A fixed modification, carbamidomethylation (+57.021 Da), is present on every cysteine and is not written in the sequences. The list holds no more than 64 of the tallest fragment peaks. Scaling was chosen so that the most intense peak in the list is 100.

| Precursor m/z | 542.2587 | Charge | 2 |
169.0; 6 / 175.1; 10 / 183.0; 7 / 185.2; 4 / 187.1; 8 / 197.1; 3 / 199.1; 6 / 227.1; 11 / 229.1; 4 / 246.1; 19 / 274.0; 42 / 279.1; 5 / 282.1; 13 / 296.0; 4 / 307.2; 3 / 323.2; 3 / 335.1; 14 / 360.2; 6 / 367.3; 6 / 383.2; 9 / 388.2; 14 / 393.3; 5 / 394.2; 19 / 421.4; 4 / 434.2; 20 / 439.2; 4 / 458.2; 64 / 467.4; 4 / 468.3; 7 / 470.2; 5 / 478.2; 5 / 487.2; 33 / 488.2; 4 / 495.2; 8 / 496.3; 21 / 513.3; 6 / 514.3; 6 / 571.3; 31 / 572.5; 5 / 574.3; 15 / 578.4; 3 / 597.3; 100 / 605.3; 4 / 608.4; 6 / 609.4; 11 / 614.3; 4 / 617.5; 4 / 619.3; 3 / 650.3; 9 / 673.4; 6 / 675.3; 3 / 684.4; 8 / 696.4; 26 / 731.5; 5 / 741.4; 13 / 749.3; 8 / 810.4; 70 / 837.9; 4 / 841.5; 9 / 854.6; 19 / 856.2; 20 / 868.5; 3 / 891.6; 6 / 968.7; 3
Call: SWNVYVCR, 99%
Mods: only the fixed ones; Theoretical neutral mass: 1082.4967 Da; Precursor error: +5.6 ppm; Matched intensity: 47%; Bond coverage: 6 of 7; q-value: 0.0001; Source protein: Histone H2B (CGC20_37465, A0A3S7WUK6); Residues: 24-31; Species: Leishmania donovani
Identified fragments: y4 = 597.3, y6 = 810.4, b2 = 274.0, b4 = 487.2, y5 = 696.4, y3 = 434.2, a2 = 246.1, b3 = 388.2, y2 = 335.1, y1 = 175.1, b5 = 650.3, b6 = 749.3, a3 = 360.2, b4-17 = 470.2, b4 isotope = 488.2

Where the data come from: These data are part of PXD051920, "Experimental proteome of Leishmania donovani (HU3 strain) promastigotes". Sample from Leishmania donovani. Recorded for this sample: strain: HU3; material: promastigote cells; time: mid-logarithmic growth phase; medium: RPMI with 10% fetal bovine serum and hemin. The digesting enzyme was trypsin. MS used: LTQ Orbitrap Velos. Fragment masses are of low resolution, good to about 0.5 m/z.